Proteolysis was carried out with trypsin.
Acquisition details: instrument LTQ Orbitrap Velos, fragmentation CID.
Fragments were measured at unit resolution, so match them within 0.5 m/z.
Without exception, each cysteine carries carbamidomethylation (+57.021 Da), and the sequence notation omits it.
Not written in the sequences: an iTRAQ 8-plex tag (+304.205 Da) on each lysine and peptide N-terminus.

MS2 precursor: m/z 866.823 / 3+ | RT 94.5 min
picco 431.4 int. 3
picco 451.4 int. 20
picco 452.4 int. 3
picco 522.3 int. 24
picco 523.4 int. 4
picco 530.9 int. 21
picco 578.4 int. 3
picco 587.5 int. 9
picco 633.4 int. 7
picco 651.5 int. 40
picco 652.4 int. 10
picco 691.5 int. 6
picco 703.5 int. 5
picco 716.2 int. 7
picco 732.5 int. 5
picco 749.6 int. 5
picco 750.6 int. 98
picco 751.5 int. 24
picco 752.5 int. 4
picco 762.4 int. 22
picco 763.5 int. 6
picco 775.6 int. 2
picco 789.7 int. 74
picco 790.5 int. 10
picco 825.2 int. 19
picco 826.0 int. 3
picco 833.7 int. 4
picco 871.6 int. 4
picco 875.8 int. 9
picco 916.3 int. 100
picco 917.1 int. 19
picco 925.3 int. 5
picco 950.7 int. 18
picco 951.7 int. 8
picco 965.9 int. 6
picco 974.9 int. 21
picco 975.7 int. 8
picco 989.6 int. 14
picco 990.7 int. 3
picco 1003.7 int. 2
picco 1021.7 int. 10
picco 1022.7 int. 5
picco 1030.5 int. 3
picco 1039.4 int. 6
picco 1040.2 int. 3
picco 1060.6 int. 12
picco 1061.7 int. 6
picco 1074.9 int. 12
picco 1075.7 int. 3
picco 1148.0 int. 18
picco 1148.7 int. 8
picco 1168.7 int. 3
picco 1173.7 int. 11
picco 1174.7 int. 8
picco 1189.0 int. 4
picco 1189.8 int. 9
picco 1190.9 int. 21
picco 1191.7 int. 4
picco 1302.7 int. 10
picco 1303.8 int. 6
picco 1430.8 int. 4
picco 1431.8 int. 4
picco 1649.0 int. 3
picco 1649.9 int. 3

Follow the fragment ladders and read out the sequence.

The precursor ion at m/z 866.823 carries charge 3+, so its neutral mass is 2597.447 Da.

y ladder, read from the C-terminal end, beginning with water plus a proton (19.018):
y1 451.4: +432.4 = K(+304.21)
y2 522.3: +70.9 = A
y3 651.5: +129.2 = E
y4 750.6: +99.1 = V
y6 950.7: +200.1 = a gap that fits A + E, or L/I + S, or T + V (order open)
y7 1021.7: +71.0 = A
y8 1168.7: +147.0 = F
From the final y ion to the whole peptide (MH+): 1429.8 = an open gap

b series read N-terminus first; origin at a proton (1.007):
b? 578.4: +577.4 = a gap that fits C(+57.02) + L/I, or S + W, after taking off the terminal +304.21 (order open)
b? 691.5: +113.1 = L/I
b? 762.4: +70.9 = A
b? 989.6: +227.2 = a gap that fits A + R, or L/I + N, or Q + V (order open)
b? 1060.6: +71.0 = A
b? 1173.7: +113.1 = L/I
b? 1302.7: +129.0 = E
b? 1430.8: +128.1 = Q
b? 1649.0: +218.2 = a gap that fits A + F, or A + M(+15.99), or M + S (order open)

Result: {577.4}LA{227.2}ALEQFA{200.1}VEAK, incomplete where a mass is shown. Leu and Ile weigh the same, so both are written L.

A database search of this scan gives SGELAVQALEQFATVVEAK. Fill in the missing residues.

The gap of 577.4 is (itraq8)-SGE, calculated 577.301.
The gap of 227.2 is VQ, calculated 227.127.
The gap of 200.1 is TV, calculated 200.116.
Calculated mass 2597.453 Da; observed 2597.447 Da.

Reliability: 99%
Fragment matches:
ion	m/z
y1	451.4
y1 isotope	452.4
y2	522.3
y2 isotope	523.4
b8^2	530.9
b3	578.4
b9^2	587.5
y3-18	633.4
y3	651.5
y3 isotope	652.4
b4	691.5
b11^2	716.2
y4-18	732.5
y4	750.6
y4 isotope	751.5
b5	762.4
b5 isotope	763.5
b12^2	789.7
b13^2	825.2
b14^2	875.8
b15-18^2	916.3
y6	950.7
y6 isotope	951.7
b16^2	974.9
b7	989.6
b7 isotope	990.7
y7-18	1003.7
y7	1021.7
y7 isotope	1022.7
b8	1060.6
b8 isotope	1061.7
b18^2	1074.9
y17^2	1075.7
y8	1168.7
b9	1173.7
b9 isotope	1174.7
b10	1302.7
b10 isotope	1303.8
b11	1430.8
b11 isotope	1431.8
b13	1649.0
b13 isotope	1649.9